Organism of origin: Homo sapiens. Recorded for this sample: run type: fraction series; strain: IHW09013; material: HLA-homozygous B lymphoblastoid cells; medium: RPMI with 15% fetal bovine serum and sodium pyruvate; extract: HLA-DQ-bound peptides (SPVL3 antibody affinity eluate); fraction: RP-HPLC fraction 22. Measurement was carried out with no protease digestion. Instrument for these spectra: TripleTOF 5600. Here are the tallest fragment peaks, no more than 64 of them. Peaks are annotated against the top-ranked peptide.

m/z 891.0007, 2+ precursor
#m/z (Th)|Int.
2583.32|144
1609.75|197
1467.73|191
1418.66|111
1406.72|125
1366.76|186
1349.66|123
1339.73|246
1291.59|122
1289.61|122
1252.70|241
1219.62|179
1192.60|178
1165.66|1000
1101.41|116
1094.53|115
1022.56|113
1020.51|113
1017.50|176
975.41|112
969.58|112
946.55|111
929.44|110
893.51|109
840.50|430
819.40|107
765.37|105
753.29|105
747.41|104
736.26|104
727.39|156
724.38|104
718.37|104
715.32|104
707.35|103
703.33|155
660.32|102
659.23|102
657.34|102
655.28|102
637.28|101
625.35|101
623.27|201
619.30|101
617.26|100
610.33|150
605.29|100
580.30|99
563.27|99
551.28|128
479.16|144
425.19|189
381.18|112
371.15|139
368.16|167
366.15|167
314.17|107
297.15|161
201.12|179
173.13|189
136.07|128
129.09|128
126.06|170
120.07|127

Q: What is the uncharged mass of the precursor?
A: It comes to 1779.987 Da, via (m/z − 1.00728) × 2.

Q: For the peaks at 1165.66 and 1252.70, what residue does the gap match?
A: Measured gap 87.04 versus residue mass 87.03: a match to serine (S).

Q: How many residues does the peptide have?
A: Number of residues: 16.

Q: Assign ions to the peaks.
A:
  727.39 y6
  840.50 y7
  1165.66 y10
  1252.70 y11
  1366.76 y12
  1467.73 y13
  201.12 b2
  1339.73 b12
  1349.66 y12-NH3
  173.13 a2

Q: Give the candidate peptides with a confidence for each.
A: TVLTNSPVELREPNVL - 99%

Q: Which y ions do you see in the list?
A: y6, y7, y10, y11, y12 and y13.

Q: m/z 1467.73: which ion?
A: It is y13 at m/z 1467.73: the last 13 residues (TNSPVELREPNVL), charge 1+.

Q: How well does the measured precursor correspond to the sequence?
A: The m/z calculates to 890.9938, so the error is +7.7 ppm.